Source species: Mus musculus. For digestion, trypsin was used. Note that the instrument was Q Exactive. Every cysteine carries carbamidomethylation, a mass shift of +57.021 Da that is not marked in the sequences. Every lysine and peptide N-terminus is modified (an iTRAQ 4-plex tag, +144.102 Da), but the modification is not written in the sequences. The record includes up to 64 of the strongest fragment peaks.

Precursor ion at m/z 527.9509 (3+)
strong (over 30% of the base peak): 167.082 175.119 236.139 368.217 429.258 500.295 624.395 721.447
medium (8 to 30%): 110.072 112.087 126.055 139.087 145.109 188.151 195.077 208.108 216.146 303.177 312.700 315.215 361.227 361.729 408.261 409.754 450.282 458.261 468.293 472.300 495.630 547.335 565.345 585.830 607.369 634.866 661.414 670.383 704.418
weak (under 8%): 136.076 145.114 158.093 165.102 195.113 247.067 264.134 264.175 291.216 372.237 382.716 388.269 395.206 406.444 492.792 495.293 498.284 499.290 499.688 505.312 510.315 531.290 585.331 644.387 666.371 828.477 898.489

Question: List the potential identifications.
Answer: AVGGAPS[+79.9663]PPPPVRR
Posterior probability: 99%

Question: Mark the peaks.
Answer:
ion	m/z
imm R-NH3	112.087
cleaved tag	145.109
y_1-NH3	158.093
y_1	175.119
a_1	188.151
internal-PP	195.113
b_1	216.146
y_4²⁺	264.175
y_5²⁺	312.700
b_2	315.215
y_6²⁺	361.227
b_3	372.237
y_7²⁺	409.754
b_4	429.258
internal-PPVR	450.282
a_5	472.300
y_9-H3PO4²⁺	492.792
prec-H3PO4³⁺	495.293
b_5	500.295
y_4-NH3	510.315
internal-PPPVR	547.335
y_12-H3PO4²⁺	585.331
y_5-NH3	607.369
y_5	624.395
y_13-H3PO4²⁺	634.866
internal-PPPPVR	644.387
b_7-H3PO4	666.371
y_6-NH3	704.418
y_6	721.447

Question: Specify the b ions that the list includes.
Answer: b1, b2, b3, b4 and b5.

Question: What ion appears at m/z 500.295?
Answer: m/z: 500.295 | Ion: b_5 | Description: the first 5 residues (AVGGA), charge 1+